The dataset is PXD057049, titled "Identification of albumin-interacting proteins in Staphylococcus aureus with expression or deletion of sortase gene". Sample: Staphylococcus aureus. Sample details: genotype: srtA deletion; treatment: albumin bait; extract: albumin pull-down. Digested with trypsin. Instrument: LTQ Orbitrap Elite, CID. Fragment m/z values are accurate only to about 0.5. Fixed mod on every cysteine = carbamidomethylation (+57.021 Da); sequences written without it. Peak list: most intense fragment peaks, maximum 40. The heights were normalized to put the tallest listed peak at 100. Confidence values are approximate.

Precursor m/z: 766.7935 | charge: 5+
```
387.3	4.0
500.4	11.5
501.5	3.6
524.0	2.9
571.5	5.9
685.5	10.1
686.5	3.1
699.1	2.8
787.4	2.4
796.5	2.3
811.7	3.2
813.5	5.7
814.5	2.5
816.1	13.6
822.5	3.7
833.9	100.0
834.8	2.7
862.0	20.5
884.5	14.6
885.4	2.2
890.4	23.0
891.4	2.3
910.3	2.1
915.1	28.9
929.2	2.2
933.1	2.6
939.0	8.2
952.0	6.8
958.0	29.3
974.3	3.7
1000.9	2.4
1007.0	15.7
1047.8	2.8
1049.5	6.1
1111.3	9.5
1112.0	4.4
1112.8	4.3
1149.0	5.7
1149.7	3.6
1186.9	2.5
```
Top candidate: no reliable match
Measured neutral mass: 3828.931 Da